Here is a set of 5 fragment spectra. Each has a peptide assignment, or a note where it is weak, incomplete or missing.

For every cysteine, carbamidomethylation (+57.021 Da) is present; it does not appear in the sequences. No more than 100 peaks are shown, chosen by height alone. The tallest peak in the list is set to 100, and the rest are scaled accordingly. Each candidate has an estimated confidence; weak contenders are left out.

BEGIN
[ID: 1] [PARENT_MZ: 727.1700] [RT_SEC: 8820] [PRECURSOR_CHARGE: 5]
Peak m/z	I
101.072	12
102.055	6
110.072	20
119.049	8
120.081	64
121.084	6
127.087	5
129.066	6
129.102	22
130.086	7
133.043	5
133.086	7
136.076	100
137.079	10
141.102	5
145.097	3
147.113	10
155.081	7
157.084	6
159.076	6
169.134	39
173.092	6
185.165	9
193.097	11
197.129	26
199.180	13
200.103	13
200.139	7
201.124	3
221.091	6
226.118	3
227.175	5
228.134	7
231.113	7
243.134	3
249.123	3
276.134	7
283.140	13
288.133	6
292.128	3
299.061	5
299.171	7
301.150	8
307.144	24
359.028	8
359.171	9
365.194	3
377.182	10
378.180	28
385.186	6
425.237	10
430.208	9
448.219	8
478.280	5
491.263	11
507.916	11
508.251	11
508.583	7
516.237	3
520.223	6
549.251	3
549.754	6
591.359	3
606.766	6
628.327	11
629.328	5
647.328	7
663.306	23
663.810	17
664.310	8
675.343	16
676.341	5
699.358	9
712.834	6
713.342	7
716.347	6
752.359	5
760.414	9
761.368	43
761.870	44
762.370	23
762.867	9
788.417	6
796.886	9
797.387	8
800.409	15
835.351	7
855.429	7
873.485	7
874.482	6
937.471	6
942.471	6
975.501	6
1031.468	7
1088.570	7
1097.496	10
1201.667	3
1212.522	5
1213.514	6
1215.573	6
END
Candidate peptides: {"AGFTAQVIILN[Deamidated]HPGQISAGYAPVLDCHTAHIACK": "55%", "AGFTAQVIILNHPGQ[Deamidated]ISAGYAPVLDCHTAHIACK": "25%", "AGFTAQVIILNHPGQISAGYAPVLDCHTAHIACK with an M+1 precursor": "15%"}
From protein: Elongation factor 1-alpha 1 (EEF1A1, P68104)
Annotation, assuming the first:
136.076,Imm-Y
120.081,Imm-F
761.870,y13++ M+1
761.368,y13++
169.134,internal PV-CO
378.180,y3
197.129,internal PV
307.144,y2
663.306,y11++
762.370,y13++ M+2
129.102,y1-H2O
110.072,Imm-H
663.810,y11++ M+1
675.343,b7
800.409,y7
200.103,internal AQ
199.180,internal II-CO
283.140,internal PGQ
101.072,a2
508.251,y13+++ M+1
628.327,y5
507.916,y13+++
193.097,internal GY-CO
491.263,y4
377.182,b4
137.079,Imm-Y M+1
147.113,y1
1097.496,y9
425.237,internal PVLD
359.171,b4-H2O
699.358,y6
762.867,y13++ M+3
430.208,b5-H2O
796.886,y14++
797.387,y14++ M+1
301.150,internal TAQ
448.219,b5
664.310,y11++ M+2
200.139,internal QV-CO
228.134,internal QV
713.342,y12++ M+1
299.171,internal AQV
231.113,internal FT-H2O
130.086,y1-NH3
155.081,internal PG
508.583,y13+++ M+2
276.134,b3
221.091,internal GY
159.076,internal SA
712.834,y12++
173.092,internal TA
129.066,b2
1213.514,y10 M+1
121.084,Imm-F M+1
606.766,y10++
937.471,y8
1212.522,y10
629.328,y5 M+1
676.341,b7 M+1
227.175,internal II
127.087,internal PG-CO
752.359,y13-H2O++
133.043,Imm-C(cam)
201.124,internal IS
249.123,internal FT
145.097,internal TA-CO
549.251,y9++
292.128,internal AGY

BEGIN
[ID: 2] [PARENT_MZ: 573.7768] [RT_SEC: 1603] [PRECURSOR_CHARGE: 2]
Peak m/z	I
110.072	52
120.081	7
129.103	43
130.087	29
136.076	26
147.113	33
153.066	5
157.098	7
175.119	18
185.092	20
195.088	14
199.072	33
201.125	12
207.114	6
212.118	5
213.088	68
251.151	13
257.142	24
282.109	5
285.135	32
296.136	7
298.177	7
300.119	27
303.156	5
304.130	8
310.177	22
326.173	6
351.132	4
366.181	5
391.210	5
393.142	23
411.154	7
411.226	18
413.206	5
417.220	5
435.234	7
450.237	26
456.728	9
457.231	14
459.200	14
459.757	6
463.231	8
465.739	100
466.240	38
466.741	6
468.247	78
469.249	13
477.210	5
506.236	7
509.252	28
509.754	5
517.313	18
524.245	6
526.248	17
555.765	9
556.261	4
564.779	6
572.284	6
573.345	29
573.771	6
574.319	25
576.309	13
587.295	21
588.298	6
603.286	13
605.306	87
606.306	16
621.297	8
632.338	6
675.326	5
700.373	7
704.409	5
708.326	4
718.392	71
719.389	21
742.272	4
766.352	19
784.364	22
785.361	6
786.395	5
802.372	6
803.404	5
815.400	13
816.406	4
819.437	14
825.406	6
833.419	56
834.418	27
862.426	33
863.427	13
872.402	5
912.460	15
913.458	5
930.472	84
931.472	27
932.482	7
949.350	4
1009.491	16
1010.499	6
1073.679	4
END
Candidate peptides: {"[Acetyl]-SSPDIHGTYK": "99%"}
Mods: acetylation on the N-terminus
Formula: C50H75N13O18
Monoisotopic mass: 1145.5353 Da
Mass error: +3.3 ppm
Share of listed intensity explained: 70%
From protein: Pigment epithelium-derived factor (SERPINF1, P36955)
Annotation:
465.739,y8++
605.306,y5
930.472,y8
468.247,y4
718.392,y6
213.088,internal PD
833.419,y7
110.072,Imm-H
129.103,y1-H2O
466.240,y8++ M+1
199.072,b2-H2O
147.113,y1
130.087,y1-NH3
509.252,y9++
834.418,y7 M+1
300.119,internal SPD
931.472,y8 M+1
136.076,Imm-Y
450.237,y4-H2O
310.177,y2
719.389,y6 M+1
587.295,y5-H2O
185.092,internal SP
411.226,y3
606.306,y5 M+1
912.460,y8-H2O
459.200,internal HGTY
195.088,internal HG
457.231,y8-NH3++
469.249,y4 M+1
251.151,internal IH
815.400,y7-H2O
463.231,internal PDIH
621.297,internal PDIHGT
157.098,internal SP-CO
932.482,y8 M+2
411.154,b4-H2O
296.136,internal HGT
466.741,y8++ M+2
326.173,internal PDI
588.298,y5-H2O M+1
509.754,y9++ M+1
282.109,internal SPD-H2O
303.156,y5++
413.206,internal SPDI
366.181,internal DIH
913.458,y8-H2O M+1
816.406,y7-H2O M+1

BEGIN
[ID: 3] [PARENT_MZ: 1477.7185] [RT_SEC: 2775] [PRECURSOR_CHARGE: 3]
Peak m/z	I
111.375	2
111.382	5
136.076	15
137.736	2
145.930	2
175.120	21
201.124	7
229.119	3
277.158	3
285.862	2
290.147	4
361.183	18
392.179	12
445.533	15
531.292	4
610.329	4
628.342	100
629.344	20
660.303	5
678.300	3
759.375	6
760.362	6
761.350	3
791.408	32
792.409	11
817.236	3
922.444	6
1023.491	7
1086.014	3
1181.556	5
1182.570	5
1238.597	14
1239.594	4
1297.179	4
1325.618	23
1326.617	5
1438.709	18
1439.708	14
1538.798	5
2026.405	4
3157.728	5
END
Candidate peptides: {"[Acetyl]-IHETTFNSIMKCDVDIRKDLYANTVLSGGSTMYPGIADR": "60%"}
Annotation:
628.342,y6
791.408,y7
175.120,y1
629.344,y6 M+1
361.183,y3
136.076,Imm-Y
392.179,internal DLY
792.409,y7 M+1
1023.491,y9
201.124,internal SI
922.444,y8
610.329,y6-H2O
531.292,y5
290.147,y2
229.119,internal DI

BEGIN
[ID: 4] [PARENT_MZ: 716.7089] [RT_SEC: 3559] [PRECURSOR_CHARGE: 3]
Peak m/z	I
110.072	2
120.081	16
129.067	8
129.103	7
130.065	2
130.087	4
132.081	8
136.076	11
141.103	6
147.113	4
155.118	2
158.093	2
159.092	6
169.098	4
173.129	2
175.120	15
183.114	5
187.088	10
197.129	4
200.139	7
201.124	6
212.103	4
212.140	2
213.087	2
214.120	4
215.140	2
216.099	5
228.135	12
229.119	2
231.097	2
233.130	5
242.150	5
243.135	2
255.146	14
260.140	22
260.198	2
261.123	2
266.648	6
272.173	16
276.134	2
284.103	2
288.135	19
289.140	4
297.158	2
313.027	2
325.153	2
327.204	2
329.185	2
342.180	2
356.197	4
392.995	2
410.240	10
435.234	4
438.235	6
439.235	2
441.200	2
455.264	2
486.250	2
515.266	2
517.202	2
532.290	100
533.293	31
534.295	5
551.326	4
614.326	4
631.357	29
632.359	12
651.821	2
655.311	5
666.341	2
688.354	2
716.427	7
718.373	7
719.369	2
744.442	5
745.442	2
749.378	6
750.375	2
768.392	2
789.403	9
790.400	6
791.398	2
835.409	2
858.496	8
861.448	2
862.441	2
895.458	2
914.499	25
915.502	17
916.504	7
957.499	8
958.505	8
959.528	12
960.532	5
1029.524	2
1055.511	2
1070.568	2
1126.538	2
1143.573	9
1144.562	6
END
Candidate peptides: {"GALNVDLTEFQTNLVPYPR with an M+1 precursor": "75%", "GALNVDLTEFQ[Deamidated]TNLVPYPR": "15%"}
Annotation, assuming the first:
532.290,y4
533.293,y4 M+1
631.357,y5
120.081,Imm-F
272.173,y2
175.120,y1
255.146,y2-NH3
228.135,internal LN
632.359,y5 M+1
959.528,y8
136.076,Imm-Y
129.067,b2
858.496,y7
200.139,internal LN-CO
201.124,internal DL-CO
438.235,b5-NH3
266.648,y4++
242.150,b3
233.130,internal PY-CO
744.442,y6
216.099,internal TN
960.532,y8 M+1
534.295,y4 M+2
214.120,internal NV
614.326,y5-NH3
197.129,internal VP
435.234,y3
356.197,b4
215.140,internal LT
455.264,b5
745.442,y6 M+1
213.087,internal TE-H2O
276.134,internal FQ
515.266,y4-NH3
1070.568,y9-NH3
261.123,internal PY
329.185,internal TNL
327.204,internal LNV
231.097,internal TE
158.093,y1-NH3
229.119,internal DL
439.235,b5-NH3 M+1
666.341,b7-NH3
895.458,b9-H2O

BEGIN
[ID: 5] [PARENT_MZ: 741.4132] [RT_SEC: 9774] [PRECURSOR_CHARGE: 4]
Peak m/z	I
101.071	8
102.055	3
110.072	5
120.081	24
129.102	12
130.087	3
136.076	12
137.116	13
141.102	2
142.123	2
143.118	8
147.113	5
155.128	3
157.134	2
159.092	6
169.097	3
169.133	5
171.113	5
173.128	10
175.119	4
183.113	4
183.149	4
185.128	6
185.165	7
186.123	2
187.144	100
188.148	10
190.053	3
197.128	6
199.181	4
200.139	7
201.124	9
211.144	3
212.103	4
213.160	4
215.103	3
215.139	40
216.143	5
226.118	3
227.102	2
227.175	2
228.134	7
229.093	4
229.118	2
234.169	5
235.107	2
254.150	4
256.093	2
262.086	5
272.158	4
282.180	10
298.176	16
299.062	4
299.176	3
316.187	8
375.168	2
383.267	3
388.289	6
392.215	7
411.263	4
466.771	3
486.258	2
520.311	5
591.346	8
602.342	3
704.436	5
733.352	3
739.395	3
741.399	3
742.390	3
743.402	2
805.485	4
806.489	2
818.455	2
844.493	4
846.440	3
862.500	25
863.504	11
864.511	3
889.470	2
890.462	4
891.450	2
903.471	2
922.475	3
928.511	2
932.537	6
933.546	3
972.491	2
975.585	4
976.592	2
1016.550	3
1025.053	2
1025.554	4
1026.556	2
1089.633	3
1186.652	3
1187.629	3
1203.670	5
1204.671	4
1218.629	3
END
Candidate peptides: {"TLTIVDTGIGM[Oxidation]TKADLINNLGTIAKSGTK": "45%", "TLTLVDTGIGM[Oxidation]TKADLINNLGTIAKSGTK": "45%"}
Mass alone cannot separate the I and L versions.
Annotation, assuming the first:
187.144,a2
215.139,b2
862.500,y9
298.176,b3-H2O
129.102,y1-H2O
863.504,y9 M+1
188.148,a2 M+1
201.124,internal DL-CO
316.187,b3
143.118,internal GI-CO
591.346,y6
200.139,internal KA
392.215,y4
185.165,internal IV-CO
228.134,internal IN
197.128,b2-H2O
185.128,internal IA
216.143,b2 M+1
147.113,y1
171.113,internal GI
1203.670,y12
520.311,y5
704.436,y7
805.485,y8
975.585,y10
213.160,internal IV
411.263,b4-H2O
229.093,internal NN
1025.554,y20++ M+1
199.181,internal LI-CO
1204.671,y12 M+1
844.493,y9-H2O
864.511,y9 M+2
1186.652,b23++
299.176,b3-H2O M+1
1089.633,y11
130.087,y1-NH3
1016.550,y20-NH3++
602.342,y12++
215.103,internal VD
375.168,internal GIGM[Oxidation]
976.592,y10 M+1
1025.053,y20++
229.118,internal DL
157.134,internal IA-CO
806.489,y8 M+1
227.175,internal LI

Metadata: Organism: Homo sapiens. Fragmentation | HCD.